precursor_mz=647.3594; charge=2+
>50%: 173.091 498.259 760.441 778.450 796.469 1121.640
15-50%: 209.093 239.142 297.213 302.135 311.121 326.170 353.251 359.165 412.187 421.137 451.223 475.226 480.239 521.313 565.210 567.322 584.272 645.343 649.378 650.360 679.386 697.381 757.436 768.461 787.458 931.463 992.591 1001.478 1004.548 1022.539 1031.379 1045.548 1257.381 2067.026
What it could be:
- GPAVLTSAVPVEPG	90%
PTMs: none | Chemical formula: C58H96N14O19 | Mass error: +5.1 ppm | Backbone bonds with an ion: 4 of 13 | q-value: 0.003 | Source protein: Agrin (AGRN, O00468) | Residues: 1439-1452 | Organism: Homo sapiens | Measured neutral mass: 1292.704 Da | Order not fixed by the main ion series: G1-A8, P10-V11, P13-G14
Peak labels:
- 1121.640: b12+
- 173.091: y2+
- 778.450: b9-H2O+
- 498.259: y5+
- 796.469: b9+
- 326.170: internal-PVE
- 697.381: b8+
- 768.461: a9+
- 679.386: b8-H2O+
- 992.591: b11+
- 650.360: y7-H2O+
- 521.313: b6-H2O+
- 480.239: y5-H2O+
- 302.135: y3+

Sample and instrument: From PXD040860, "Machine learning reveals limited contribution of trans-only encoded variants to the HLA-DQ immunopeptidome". Sampled organism(s): Homo sapiens. Conditions of this sample: run type: fraction series; strain: IHW09060; material: HLA-homozygous B lymphoblastoid cells; medium: RPMI with 15% fetal bovine serum and sodium pyruvate; extract: HLA-DQ-bound peptides (SPVL3 antibody affinity eluate); fraction: RP-HPLC fraction 20. Proteolytic digestion was not part of the sample preparation. MS/MS acquired on TripleTOF 5600.